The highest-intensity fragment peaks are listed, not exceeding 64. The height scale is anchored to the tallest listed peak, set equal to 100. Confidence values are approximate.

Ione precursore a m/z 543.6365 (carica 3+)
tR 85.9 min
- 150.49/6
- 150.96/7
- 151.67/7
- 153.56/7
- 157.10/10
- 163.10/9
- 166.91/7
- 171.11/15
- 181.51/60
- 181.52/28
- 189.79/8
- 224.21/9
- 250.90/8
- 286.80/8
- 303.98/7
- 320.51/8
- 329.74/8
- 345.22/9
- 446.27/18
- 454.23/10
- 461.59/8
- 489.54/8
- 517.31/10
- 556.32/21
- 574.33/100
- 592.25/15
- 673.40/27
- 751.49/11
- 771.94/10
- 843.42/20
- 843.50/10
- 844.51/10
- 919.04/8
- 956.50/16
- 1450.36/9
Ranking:
* AVLGC[Carbamidomethyl]VWGLVGATLGR	secure, 99%
Formula: C73H121N21O19S
Calculated mass: 1627.8868 Da
Precursor error: +0.5 ppm
Matched intensity: 50%
Bond coverage: 8 of 15
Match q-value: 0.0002
Protein match: Dynein heavy chain (CHLRE_01g021950v5, A0A2K3E6A9)
Protein positions: 5463-5478
Organism: Chlamydomonas reinhardtii
Observed mass: 1627.888 Da
Annotated peaks: 157.10 [VG internal], 171.11 [b2], 345.22 [y3], 446.27 [y4], 517.31 [y5], 556.32 [y6-18], 574.33 [y6], 673.40 [y7], 843.42 [b8], 843.50 [y9], 844.51 [y9 iso1], 956.50 [b9]

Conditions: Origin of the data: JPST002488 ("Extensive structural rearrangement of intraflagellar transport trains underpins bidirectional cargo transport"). The sample originates from Chlamydomonas reinhardtii. Sample conditions: strain: CC-4422 (dhc1b-3, mt+); genotype: dhc1b-3 temperature-sensitive dynein-2 heavy chain mutant; material: cilia; treatment: 34 °C for 10 hours, in situ DSSO cross-linking; medium: Tris-acetate-phosphate (TAP); extract: DSSO cross-linked peptides, size exclusion chromatography fraction; fraction: SEC C4. Protease used: trypsin. Instrument of acquisition: Orbitrap Eclipse.